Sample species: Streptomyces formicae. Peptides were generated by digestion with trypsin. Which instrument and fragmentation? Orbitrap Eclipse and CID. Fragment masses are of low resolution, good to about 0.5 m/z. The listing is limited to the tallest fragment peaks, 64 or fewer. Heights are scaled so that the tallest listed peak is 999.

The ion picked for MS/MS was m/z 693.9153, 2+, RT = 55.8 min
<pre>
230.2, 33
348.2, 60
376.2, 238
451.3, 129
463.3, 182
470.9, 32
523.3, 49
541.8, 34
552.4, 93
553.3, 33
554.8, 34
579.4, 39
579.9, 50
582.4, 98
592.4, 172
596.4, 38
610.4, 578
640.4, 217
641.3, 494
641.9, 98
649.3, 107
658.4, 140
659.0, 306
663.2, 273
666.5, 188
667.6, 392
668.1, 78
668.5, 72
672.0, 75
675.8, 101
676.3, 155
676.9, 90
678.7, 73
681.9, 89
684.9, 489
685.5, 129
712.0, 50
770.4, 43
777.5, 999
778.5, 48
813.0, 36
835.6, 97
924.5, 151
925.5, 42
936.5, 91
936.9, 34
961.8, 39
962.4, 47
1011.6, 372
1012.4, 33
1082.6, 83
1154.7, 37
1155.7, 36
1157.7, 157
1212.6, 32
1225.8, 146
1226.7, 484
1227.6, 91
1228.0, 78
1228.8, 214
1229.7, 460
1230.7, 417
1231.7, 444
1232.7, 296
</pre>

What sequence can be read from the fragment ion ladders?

At charge 2+, a precursor m/z of 693.9153 gives a neutral mass of 1385.816 Da.

y ladder (C-terminus first), start = water + proton (19.018):
y1 451.3: +432.3 = K(+304.21)
y2 552.4: +101.1 = T
y4 777.5: +225.1 = maybe P + Q; order not shown
y5 924.5: +147.0 = F
y6 1011.6: +87.1 = S
From the last y ion to the whole peptide (MH+): 375.2 = A with the terminal +304.21

b ions, from the N-terminus, starting at a proton (1.007):
b1 376.2: +375.2 = A with the terminal +304.21
b2 463.3: +87.1 = S
b3 610.4: +147.1 = F
b? 936.5: +326.1 = maybe Y + Y
Interval from the last b ion to the full peptide (MH+ less H2O): 432.3 = K(+304.21)

The steps fix (tmtpro)-ASF<gap 225.1>TK(tmtpro), where a mass stands for residues that they leave open.

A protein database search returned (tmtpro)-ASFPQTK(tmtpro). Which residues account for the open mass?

225.1: PQ, 225.111 by calculation
Total: 1385.816 Da calculated, 1385.816 Da from the precursor.

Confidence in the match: 98%
Fragment assignments:
- y4, 777.5
- b3, 610.4
- precursor-H2O++, 684.9
- y6, 1011.6
- b1, 376.2
- b2, 463.3
- b3-H2O, 592.4
- y5, 924.5
- y1, 451.3
- a3, 582.4
- y2, 552.4
- b6, 936.5
- a1, 348.2
- y4 13C, 778.5
- y5 13C, 925.5
- y6 13C, 1012.4
- y2 13C, 553.3